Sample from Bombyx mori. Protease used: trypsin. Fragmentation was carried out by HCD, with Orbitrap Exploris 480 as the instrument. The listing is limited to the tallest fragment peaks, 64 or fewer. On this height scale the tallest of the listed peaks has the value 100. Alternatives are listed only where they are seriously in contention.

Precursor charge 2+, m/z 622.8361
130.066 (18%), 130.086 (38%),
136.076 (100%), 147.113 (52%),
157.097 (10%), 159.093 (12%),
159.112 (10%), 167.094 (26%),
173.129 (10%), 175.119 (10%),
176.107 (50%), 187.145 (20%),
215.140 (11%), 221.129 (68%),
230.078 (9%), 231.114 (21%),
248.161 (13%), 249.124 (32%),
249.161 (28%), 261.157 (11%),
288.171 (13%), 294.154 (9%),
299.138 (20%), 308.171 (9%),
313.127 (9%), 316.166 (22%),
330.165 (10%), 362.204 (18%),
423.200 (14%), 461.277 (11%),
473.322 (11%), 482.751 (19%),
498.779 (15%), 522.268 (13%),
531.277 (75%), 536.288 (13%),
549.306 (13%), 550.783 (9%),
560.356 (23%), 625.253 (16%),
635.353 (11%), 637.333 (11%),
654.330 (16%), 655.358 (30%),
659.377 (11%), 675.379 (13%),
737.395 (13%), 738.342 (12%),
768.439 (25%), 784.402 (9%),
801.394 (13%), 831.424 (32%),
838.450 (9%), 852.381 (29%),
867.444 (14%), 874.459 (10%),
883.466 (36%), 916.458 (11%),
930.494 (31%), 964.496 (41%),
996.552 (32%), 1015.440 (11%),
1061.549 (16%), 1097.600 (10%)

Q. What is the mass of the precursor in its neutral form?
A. First m/z − 1.00728, then × 2: 1243.658 Da.

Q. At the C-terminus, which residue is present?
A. Lysine (K).

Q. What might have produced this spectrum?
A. FTLDLH[Carbamidomethyl]VNTK
Posterior probability: 90%

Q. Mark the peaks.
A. 130.086 y1-NH3, 147.113 y1, 221.129 a2, 231.114 b2-H2O, 248.161 y2, 249.124 b2, 330.165 int(TLD), 362.204 b3, 423.200 int(DLH[Carbamidomethyl]), 461.277 y4, 498.779 y8^2, 522.268 int(DLH[Carbamidomethyl]V), 536.288 int(LDLH[Carbamidomethyl]), 549.306 y9^2, 655.358 y5, 768.439 y6, 784.402 b6, 883.466 b7, 996.552 y8, 1097.600 y9